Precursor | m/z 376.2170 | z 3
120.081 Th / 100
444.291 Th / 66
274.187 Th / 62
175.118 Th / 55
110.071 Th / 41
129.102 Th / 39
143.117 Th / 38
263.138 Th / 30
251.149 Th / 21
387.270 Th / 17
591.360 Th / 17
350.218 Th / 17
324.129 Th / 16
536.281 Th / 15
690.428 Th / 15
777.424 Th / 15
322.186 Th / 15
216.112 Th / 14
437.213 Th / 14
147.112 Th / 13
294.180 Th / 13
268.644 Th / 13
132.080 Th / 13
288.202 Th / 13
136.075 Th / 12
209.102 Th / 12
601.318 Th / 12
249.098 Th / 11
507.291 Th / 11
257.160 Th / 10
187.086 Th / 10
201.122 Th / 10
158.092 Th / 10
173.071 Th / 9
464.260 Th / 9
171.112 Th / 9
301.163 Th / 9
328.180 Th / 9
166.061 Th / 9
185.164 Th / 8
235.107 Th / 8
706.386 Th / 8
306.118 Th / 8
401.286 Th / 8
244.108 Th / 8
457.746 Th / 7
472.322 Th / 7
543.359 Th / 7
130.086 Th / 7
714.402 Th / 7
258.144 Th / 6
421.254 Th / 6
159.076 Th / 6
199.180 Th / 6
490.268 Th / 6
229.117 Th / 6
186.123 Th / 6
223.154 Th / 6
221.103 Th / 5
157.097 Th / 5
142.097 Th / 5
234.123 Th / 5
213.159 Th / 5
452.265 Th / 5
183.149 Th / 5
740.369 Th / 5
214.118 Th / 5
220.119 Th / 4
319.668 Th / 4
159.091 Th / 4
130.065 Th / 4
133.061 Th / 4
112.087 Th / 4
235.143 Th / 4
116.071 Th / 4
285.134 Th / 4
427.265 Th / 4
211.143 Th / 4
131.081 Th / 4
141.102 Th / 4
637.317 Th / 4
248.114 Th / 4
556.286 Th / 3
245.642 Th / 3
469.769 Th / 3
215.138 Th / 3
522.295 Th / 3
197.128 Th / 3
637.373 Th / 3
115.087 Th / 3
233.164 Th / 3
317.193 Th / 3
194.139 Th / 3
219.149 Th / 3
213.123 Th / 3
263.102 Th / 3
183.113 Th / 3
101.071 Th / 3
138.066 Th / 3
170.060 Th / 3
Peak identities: 175.118 y1; 274.187 y2; 387.270 y3; 194.139 y3(2+); 444.291 y4; 591.360 y5; 706.386 y6; 777.424 y7; 457.746 y8(2+); 213.159 b2; 350.218 b3; 421.254 b4; 536.281 b5; 268.644 b5(2+); 740.369 b7; 158.092 y1-NH3; 257.160 y2-NH3; 427.265 y4-NH3; 185.164 a2; 143.117 int. GI-CO; 171.112 int. GI; 209.102 int. HA; 223.154 int. LH-CO; 235.107 int. N[+0.9840]F-CO; 251.149 int. LH; 263.102 int. N[+0.9840]F; 322.186 int. LHA; 324.129 int. HAN[+0.9840]; 437.213 int. LHAN[+0.9840]; 110.071 imm. H; 112.087 imm. R-NH3; 120.081 imm. F
Likeliest peptide: VLHAN[+0.9840]FGIVR
Assignment confidence: 0.99
Mods: deamidation on N5; Elemental formula: C52H83N15O13; Monoisotopic mass: 1125.6295 Da; Error: -0.3 ppm; Intensity explained: 56%; Bonds covered: 8 of 9; Precursor neutral mass: 1125.629 Da

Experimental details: Experimental condition: organism: Homo sapiens; material: ancient dental calculus; protein fraction: insoluble (GuHCl). The protein sample was treated with trypsin for digestion.